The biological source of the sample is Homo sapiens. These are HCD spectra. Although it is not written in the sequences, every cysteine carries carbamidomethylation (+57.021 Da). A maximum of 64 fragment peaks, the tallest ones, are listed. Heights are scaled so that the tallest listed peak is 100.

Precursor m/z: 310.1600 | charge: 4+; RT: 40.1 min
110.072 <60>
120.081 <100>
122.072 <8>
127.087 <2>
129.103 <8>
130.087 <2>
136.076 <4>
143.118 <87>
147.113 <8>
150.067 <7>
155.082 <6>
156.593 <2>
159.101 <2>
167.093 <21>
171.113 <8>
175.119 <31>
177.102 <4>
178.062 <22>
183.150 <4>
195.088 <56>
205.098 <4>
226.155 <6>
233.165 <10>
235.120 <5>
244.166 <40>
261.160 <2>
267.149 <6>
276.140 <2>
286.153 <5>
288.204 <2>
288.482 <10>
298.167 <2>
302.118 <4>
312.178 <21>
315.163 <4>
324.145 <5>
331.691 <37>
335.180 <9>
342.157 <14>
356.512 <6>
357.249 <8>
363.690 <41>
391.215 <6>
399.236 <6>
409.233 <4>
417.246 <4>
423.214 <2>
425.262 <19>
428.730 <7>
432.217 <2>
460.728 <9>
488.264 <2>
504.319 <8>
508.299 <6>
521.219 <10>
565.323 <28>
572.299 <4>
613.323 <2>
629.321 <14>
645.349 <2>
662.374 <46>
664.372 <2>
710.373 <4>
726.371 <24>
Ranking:
1. GLFGHPGM(+15.99)LHR (prob. 90%)
PTMs: oxidation on M8
Calculated mass: 1236.6186 Da
Mass error: -6.2 ppm
Explained intensity: 77%
Cleavages seen: 9 of 10
Species: Homo sapiens
Observed mass: 1236.611 Da
Residues the ladder does not order: G1-L2
Ions assigned: 110.072 [imm. H]; 120.081 [imm. F]; 127.087 [internal PG-CO]; 143.118 [a2+]; 155.082 [internal PG]; 156.593 [y2++]; 167.093 [internal GH-CO]; 171.113 [b2+]; 175.119 [y1+]; 177.102 [internal FG-CO]; 195.088 [internal GH]; 205.098 [internal FG]; 233.165 [internal LF-CO]; 235.120 [internal HP]; 261.160 [internal LF]; 288.482 [y7+++]; 302.118 [internal PGM(+15.99)]; 312.178 [y2+]; 315.163 [y5++]; 331.691 [y6-CH4SO++]; 342.157 [internal FGH]; 356.512 [y9+++]; 363.690 [y6++]; 425.262 [y3+]; 428.730 [y8-CH4SO++]; 432.217 [y7++]; 460.728 [y8++]; 508.299 [y4-CH4SO+]; 565.323 [y5-CH4SO+]; 572.299 [y4+]; 629.321 [y5+]; 662.374 [y6-CH4SO+]; 726.371 [y6+]